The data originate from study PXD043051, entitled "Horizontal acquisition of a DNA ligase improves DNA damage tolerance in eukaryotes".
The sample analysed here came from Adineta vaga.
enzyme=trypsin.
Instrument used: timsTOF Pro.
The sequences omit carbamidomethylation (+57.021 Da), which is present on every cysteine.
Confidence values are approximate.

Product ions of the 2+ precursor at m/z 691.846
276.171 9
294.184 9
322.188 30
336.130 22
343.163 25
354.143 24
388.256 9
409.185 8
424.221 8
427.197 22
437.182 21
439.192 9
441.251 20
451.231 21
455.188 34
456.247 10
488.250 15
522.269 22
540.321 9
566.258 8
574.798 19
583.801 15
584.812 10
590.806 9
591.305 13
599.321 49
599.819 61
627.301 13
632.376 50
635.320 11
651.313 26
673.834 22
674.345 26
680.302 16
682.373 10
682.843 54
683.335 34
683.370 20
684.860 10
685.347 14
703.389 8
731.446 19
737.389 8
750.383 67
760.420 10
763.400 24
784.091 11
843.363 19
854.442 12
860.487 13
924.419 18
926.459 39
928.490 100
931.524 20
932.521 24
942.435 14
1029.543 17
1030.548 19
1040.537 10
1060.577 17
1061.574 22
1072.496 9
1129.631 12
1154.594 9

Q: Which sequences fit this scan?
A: {"ESHTPQYVFFK": "99%"}

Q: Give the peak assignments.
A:
m/z 294.184: y2
m/z 441.251: y3
m/z 540.321: y4
m/z 703.389: y5
m/z 928.490: y7
m/z 1029.543: y8
m/z 583.801: y9^2
m/z 354.143: b3
m/z 455.188: b4
m/z 680.302: b6
m/z 843.363: b7
m/z 942.435: b8
m/z 276.171: y2-18
m/z 424.221: y3-17
m/z 574.798: y9-18^2
m/z 336.130: b3-18
m/z 437.182: b4-18
m/z 924.419: b8-18
m/z 427.197: a4
m/z 682.843: precursor-18^2
m/z 683.335: precursor-17^2
m/z 488.250: int PQYV
m/z 635.320: int PQYVF
m/z 1030.548: y8 isotope

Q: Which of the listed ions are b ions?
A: b3, b4, b6, b7 and b8.

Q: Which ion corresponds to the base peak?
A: What appears at m/z 928.490 is y7, namely the last 7 residues (PQYVFFK), charge 1+.

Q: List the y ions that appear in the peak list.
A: y2, y3, y4, y5, y7, y8 and y9.